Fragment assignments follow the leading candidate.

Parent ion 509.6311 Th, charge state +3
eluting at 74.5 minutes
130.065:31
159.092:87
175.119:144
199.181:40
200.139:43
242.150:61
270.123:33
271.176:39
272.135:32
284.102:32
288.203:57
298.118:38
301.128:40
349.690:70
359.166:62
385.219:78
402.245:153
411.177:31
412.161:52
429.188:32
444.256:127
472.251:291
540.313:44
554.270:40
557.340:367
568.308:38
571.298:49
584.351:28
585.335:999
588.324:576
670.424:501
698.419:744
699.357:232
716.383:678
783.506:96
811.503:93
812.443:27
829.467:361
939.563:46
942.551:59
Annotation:
ion	m/z
y1 +R	175.119
y2 +I	288.203
y3 +N	402.245
y4 +W	588.324
y5 +Q	716.383
y6 +I	829.467
y7 +I	942.551
b2 +RD	272.135
b3 +S	359.166
b4 +L	472.251
b5 +L	585.335
b6 +I	698.419
b7 +I	811.503
b8 +Q	939.563
y2-NH3	271.176
y3-NH3	385.219
y4-NH3	571.298
y5-NH3	699.357
y6-NH3	812.443
b5-NH3	568.308
a4	444.256
a5	557.340
a6	670.424
a7	783.506
internal IQ	242.150
internal WN	301.128
internal QWN	429.188
imm(W)	159.092
Possible sequences:
* RDSLLIIQWNIR: 99%
PTMs: none | Calculated mass: 1525.8729 Da | Bonds covered: 10 of 11 | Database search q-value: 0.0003 | Source protein: Myosin-7 (Myh7, Q91Z83) | Residues: 808-819 | Protein's organism: Mus musculus | Residues the ladder does not order: R1-D2

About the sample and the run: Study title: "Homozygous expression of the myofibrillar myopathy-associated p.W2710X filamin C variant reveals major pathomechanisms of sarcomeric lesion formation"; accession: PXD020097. Sample: Mus musculus. Sample details: material: soleus muscle fiber sarcoplasm, laser-microdissected; extract: tryptic digest. The proteins underwent trypsin digestion. The data come from Q Exactive.